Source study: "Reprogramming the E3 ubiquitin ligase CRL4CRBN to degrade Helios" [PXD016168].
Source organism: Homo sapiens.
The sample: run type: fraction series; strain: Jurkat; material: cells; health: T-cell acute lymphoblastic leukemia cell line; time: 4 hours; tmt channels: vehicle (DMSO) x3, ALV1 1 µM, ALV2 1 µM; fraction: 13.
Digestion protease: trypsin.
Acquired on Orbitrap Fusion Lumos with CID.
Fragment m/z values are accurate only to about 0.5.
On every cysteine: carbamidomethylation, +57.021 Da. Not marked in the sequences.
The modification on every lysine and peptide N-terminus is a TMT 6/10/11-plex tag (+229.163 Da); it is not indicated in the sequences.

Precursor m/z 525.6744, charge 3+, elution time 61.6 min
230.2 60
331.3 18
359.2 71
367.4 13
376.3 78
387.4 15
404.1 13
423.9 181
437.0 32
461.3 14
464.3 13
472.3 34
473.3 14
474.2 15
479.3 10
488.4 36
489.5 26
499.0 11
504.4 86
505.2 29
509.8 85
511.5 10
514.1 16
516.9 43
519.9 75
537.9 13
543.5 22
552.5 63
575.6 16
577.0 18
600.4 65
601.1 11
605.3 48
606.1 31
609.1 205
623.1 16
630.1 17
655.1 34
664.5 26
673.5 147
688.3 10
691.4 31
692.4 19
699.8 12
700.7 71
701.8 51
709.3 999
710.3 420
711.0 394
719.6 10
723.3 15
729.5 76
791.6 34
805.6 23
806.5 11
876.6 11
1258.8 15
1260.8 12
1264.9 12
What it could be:
1. EIQELKK 0.99
Modifications: only the fixed ones
Calculated mass: 1574.0012 Da
Error: +0.1 ppm
Cleavages seen: 5 of 6
Observed mass: 1574.001 Da
Peak annotations: y6(2+) = 609.1; y3(2+) = 423.9; y1 = 376.3; b4 = 729.5; precursor-H2O(3+) = 519.9; y5(2+) = 552.5; y4(2+) = 488.4; b2 = 472.3; y5-H2O(2+) = 543.5; b2 iso1 = 473.3